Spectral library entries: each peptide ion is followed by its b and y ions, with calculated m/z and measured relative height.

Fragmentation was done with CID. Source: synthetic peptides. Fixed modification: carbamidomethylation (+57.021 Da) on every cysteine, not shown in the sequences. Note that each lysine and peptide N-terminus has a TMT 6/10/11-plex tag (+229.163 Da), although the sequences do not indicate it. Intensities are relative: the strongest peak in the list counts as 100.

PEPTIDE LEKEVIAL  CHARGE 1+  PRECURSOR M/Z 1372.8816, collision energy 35
#1 472.297 -- 2.0 <b2+>
#2 829.555 -- 14.0 <b3+>
#3 901.592 -- 10.0 <y6+>
#4 958.597 -- 56.0 <b4+>
#5 1030.635 -- 7.0 <y7+>
#6 1057.666 -- 79.0 <b5+>
#7 1170.750 -- 100.0 <b6+>
#8 1241.787 -- 78.0 <b7+>

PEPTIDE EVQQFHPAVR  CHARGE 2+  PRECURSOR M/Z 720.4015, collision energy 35
#1 274.187 -- 4.0 <y2+>
#2 345.224 -- 7.0 <y3+>
#3 359.213 -- 51.0 <b1+>
#4 427.735 -- 2.0 <y7++>
#5 442.277 -- 73.0 <y4+>
#6 458.281 -- 36.0 <b2+>
#7 491.764 -- 3.0 <y8++>
#8 499.766 -- 36.0 <b6++>
#9 541.299 -- 7.0 <y9++>
#10 548.293 -- 11.0 <b7++>
#11 579.336 -- 37.0 <y5+>
#12 583.811 -- 35.0 <b8++>
#13 586.340 -- 40.0 <b3+>
#14 633.346 -- 42.0 <b9++>
#15 714.398 -- 12.0 <b4+>
#16 726.405 -- 17.0 <y6+>
#17 854.463 -- 31.0 <y7+>
#18 861.467 -- 73.0 <b5+>
#19 982.522 -- 54.0 <y8+>
#20 998.526 -- 100.0 <b6+>
#21 1081.590 -- 54.0 <y9+>
#22 1095.578 -- 5.0 <b7+>
#23 1166.616 -- 9.0 <b8+>
#24 1265.684 -- 36.0 <b9+>

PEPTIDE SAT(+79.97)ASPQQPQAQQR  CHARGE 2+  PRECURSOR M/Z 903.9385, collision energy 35
#1 710.322 -- 1.0 <y12++>
#2 727.385 -- 7.0 <y6+>
#3 855.443 -- 100.0 <y7+>
#4 1080.492 -- 11.0 <b8+>
#5 1167.587 -- 4.0 <y10+>
#6 1238.624 -- 6.0 <y11+>

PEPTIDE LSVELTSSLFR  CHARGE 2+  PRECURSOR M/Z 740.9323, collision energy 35
#1 305.171 -- 9.0 <y5++>
#2 322.187 -- 8.0 <y2+>
#3 343.254 -- 49.0 <b1+>
#4 412.237 -- 7.0 <y7++>
#5 430.286 -- 34.0 <b2+>
#6 435.271 -- 2.0 <y3+>
#7 476.759 -- 2.0 <y8++>
#8 522.303 -- 12.0 <y4+>
#9 526.293 -- 1.0 <y9++>
#10 529.355 -- 21.0 <b3+>
#11 609.336 -- 17.0 <y5+>
#12 658.397 -- 89.0 <b4+>
#13 710.383 -- 54.0 <y6+>
#14 771.481 -- 38.0 <b5+>
#15 823.467 -- 54.0 <y7+>
#16 872.529 -- 20.0 <b6+>
#17 952.510 -- 44.0 <y8+>
#18 959.561 -- 11.0 <b7+>
#19 1046.593 -- 13.0 <b8+>
#20 1051.578 -- 27.0 <y9+>
#21 1138.610 -- 100.0 <y10+>
#22 1159.677 -- 11.0 <b9+>
#23 1306.746 -- 22.0 <b10+>

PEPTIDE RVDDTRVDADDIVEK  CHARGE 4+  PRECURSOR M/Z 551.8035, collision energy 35
#1 300.687 -- 6.0 <b3++>
#2 302.697 -- 8.0 <y3++>
#3 358.200 -- 3.0 <b4++>
#4 359.239 -- 2.0 <y4++>
#5 376.276 -- 21.0 <y1+>
#6 396.217 -- 12.0 <b8+++>
#7 419.896 -- 1.0 <b9+++>
#8 458.239 -- 20.0 <b10+++>
#9 496.581 -- 100.0 <b11+++>
#10 505.318 -- 55.0 <y2+>
#11 534.276 -- 72.0 <b12+++>
#12 535.616 -- 4.0 <y12+++>
#13 536.309 -- 8.0 <b7++>
#14 567.298 -- 49.0 <y8++>
#15 600.367 -- 1.0 <b3+>
#16 604.387 -- 20.0 <y3+>
#17 610.313 -- 26.0 <b14+++>
#18 686.855 -- 2.0 <b10++>
#19 715.394 -- 2.0 <b4+>
#20 717.471 -- 8.0 <y4+>
#21 744.368 -- 15.0 <b11++>
#22 745.407 -- 8.0 <y11++>
#23 800.910 -- 60.0 <b12++>
#24 802.920 -- 6.0 <y12++>
#25 832.498 -- 3.0 <y5+>
#26 850.444 -- 7.0 <b13++>
#27 1018.562 -- 1.0 <y7+>

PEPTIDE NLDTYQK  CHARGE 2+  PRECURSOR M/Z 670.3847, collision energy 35
#1 344.213 -- 15.0 <b1+>
#2 376.276 -- 54.0 <y1+>
#3 384.726 -- 1.0 <y4++>
#4 442.240 -- 2.0 <y5++>
#5 457.297 -- 12.0 <b2+>
#6 504.334 -- 22.0 <y2+>
#7 572.324 -- 100.0 <b3+>
#8 673.372 -- 4.0 <b4+>
#9 768.445 -- 88.0 <y4+>
#10 836.435 -- 10.0 <b5+>
#11 883.472 -- 24.0 <y5+>
#12 964.494 -- 22.0 <b6+>
#13 996.556 -- 30.0 <y6+>